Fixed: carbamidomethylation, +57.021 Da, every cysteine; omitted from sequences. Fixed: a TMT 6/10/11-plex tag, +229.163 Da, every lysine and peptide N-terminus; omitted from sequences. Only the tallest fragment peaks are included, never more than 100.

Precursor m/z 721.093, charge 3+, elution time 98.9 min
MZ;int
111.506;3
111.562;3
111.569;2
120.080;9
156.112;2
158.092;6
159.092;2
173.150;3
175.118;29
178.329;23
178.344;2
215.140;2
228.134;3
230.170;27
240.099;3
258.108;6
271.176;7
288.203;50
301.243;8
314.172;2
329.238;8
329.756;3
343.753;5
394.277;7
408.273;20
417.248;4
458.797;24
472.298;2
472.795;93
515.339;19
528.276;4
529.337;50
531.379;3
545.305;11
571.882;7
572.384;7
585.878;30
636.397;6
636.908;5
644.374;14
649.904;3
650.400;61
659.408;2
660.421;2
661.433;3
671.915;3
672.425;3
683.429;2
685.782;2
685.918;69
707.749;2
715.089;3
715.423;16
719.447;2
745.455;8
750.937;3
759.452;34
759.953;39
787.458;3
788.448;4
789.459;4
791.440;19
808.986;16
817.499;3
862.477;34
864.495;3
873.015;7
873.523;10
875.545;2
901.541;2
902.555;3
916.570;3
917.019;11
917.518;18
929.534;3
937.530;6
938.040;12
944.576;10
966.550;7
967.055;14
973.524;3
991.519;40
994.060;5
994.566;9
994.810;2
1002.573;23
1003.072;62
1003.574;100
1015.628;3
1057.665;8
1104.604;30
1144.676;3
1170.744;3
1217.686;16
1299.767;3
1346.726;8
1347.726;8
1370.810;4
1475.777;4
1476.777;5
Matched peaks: 175.12 y1; 288.20 y2; 417.25 y3; 545.31 y4; 644.37 y5; 791.44 y6; 862.48 y7; 991.52 y8; 1104.60 y9; 1217.69 y10; 1346.73 y11; 1475.78 y12; 917.02 y13^2; 329.24 b1; 343.75 b2^2; 408.27 b3^2; 944.58 b4; 472.80 b4^2; 1057.67 b5; 529.34 b5^2; 1170.74 b6; 585.88 b6^2; 650.40 b7^2; 685.92 b8^2; 759.45 b9^2; 808.99 b10^2; 873.02 b11^2; 937.53 b12^2; 158.09 y1-17; 271.18 y2-17; 528.28 y4-17; 314.17 y5-17^2; 750.94 b9-17^2; 864.50 b11-17^2; 301.24 a1; 715.09 p-18^3; 715.42 p-17^3; 228.13 int. VQ; 240.10 int. QE-18; 258.11 int. QE; 120.08 imm F; 230.17 cleaved tag; 759.95 b9^2 M+1; 873.52 b11^2 M+1; 917.52 y13^2 M+1; 938.04 b12^2 M+1; 1347.73 y11 M+1; 1476.78 y12 M+1
Top candidate: VKEEIIEAFVQELR
Reliability: very high
Mods: only the fixed ones; Molecular formula: C93[13C]8H167N21[15N]2O28; Calculated mass: 2160.2560 Da; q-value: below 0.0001; Protein's organism: Homo sapiens

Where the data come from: The sample was obtained from Homo sapiens. Conditions of this sample: material: cultured cells. Protein digestion was performed with trypsin. Peptides were fragmented with HCD and the spectra were recorded on Orbitrap Fusion Lumos.